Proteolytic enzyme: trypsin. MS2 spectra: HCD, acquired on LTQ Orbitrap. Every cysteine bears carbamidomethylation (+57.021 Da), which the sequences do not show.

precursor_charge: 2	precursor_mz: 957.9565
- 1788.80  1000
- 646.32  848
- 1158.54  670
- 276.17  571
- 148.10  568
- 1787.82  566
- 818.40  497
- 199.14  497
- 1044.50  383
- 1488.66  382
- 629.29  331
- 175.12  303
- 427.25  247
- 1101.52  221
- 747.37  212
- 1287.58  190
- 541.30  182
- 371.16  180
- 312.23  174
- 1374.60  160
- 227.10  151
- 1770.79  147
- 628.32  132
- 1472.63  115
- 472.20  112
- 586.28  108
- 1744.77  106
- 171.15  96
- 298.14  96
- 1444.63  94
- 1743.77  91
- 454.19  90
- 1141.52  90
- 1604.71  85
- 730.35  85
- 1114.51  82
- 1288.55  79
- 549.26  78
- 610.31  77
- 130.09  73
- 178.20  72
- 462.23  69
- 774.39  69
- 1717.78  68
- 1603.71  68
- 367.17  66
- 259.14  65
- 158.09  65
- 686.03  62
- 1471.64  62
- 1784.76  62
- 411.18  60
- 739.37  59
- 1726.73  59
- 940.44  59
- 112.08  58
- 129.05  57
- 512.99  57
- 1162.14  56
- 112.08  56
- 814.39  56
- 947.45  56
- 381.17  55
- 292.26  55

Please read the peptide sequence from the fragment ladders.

A precursor at m/z 957.9565 with charge 2+ means a neutral mass of 1913.898 Da.

The y-ion series, read from the C-terminus, with a start of 19.018 (water plus a proton):
y1 175.12: +156.10 = R
y2 276.17: +101.05 = T
y? 462.23: +186.06 = a gap that fits W, or A + D, or E + G (order open)
y? 549.26: +87.03 = S
y? 646.32: +97.06 = P
y? 747.37: +101.05 = T
y? 818.40: +71.03 = A
y? 947.45: +129.05 = E
y? 1044.50: +97.05 = P
y? 1101.52: +57.02 = G
y? 1158.54: +57.02 = G
y? 1287.58: +129.04 = E
y? 1374.60: +87.02 = S
y? 1488.66: +114.06 = N
y? 1787.82: +299.16 = a gap that fits L/I + W (order open)
Interval from the last y ion to the full peptide (MH+): 127.09 = V with the terminal +28.03

Stepping through the b ions from the N-terminus, beginning from a proton (1.007):
b2 199.14: +198.13 = perhaps V + V
b3 312.23: +113.09 = L/I
b4 427.25: +115.02 = D
b5 541.30: +114.05 = N
b6 628.32: +87.02 = S
b? 814.39: +186.07 = a gap that fits W, or A + D, or E + G (order open)

Between the cleavages of b 199.14 and y 1787.82, by the precursor mass: 71.05 = A

Result: [Dimethyl]-VALDNSEGGPEATPS<186.06>TR, incomplete where a mass is shown. I and L are not distinguished.

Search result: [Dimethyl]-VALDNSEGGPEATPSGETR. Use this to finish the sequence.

186.06: GE, 186.064 by calculation
Calculated mass 1913.897 Da; observed 1913.898 Da.

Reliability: probable
Assignments: y1-NH3 at 158.09; a2 at 171.15; y1 at 175.12; b2 at 199.14; internal-PE at 227.10; y2-NH3 at 259.14; y2 at 276.17; internal-PEA at 298.14; b3 at 312.23; internal-PSGE at 371.16; b4 at 427.25; y4 at 462.23; internal-PSGET at 472.20; b5 at 541.30; y5 at 549.26; b6-H2O at 610.31; b6 at 628.32; y6-NH3 at 629.29; y6 at 646.32; y7-NH3 at 730.35; b7-H2O at 739.37; y7 at 747.37; b8 at 814.39; y8 at 818.40; y9 at 947.45; y10 at 1044.50; y11 at 1101.52; y12-NH3 at 1141.52; y12 at 1158.54; y13 at 1287.58; y14 at 1374.60; y15-NH3 at 1471.64; y15 at 1488.66; y16 at 1603.71; y16 M+1 at 1604.71; y18-NH3 at 1770.79; y18 at 1787.82